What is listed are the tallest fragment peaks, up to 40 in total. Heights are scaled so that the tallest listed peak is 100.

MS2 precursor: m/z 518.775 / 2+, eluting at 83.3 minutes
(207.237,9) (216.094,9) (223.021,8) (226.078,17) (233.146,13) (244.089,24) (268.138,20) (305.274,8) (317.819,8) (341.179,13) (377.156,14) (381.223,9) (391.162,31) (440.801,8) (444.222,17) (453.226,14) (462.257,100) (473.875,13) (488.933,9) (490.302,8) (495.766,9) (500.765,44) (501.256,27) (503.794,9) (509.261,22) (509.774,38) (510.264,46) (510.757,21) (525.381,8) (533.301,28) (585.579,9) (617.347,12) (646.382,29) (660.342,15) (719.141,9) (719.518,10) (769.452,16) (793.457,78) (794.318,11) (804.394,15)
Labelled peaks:
y2: 233.146
y5: 533.301
y6: 646.382
y7: 793.457
b2: 244.089
b3: 391.162
b5: 660.342
b7: 804.394
b8^2+: 453.226
b2-H2O: 226.078
b8-H2O^2+: 444.222
a2: 216.094
p-H2O^2+: 509.774
p-NH3^2+: 510.264
Peptide: NEFIRGSTL - 0.99
Mods: none; Monoisotopic mass: 1035.5349 Da; Share of listed intensity explained: 46%; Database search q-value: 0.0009; Protein match: Coatomer subunit beta (COPB1, P53618); Protein positions: 113-121; Protein's organism: Homo sapiens; Measured neutral mass: 1035.535 Da; Residues whose order the peaks leave open: N1-E2, G6-S7

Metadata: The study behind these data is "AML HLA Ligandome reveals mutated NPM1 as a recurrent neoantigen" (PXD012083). In terms of species, the sample is from Homo sapiens. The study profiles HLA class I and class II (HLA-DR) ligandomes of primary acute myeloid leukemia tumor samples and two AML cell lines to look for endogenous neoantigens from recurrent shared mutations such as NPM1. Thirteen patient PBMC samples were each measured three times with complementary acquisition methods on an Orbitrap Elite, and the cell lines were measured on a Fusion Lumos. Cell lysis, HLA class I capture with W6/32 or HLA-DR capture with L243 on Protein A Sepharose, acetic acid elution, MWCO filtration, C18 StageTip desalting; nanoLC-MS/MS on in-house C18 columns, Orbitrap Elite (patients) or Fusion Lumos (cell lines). Sample conditions: material: peripheral blood mononuclear cells; clinical group: acute myeloid leukemia; extract: HLA-bound peptides (immunoprecipitation). Prep note: protease digestion skipped. Precursors were fragmented using CID.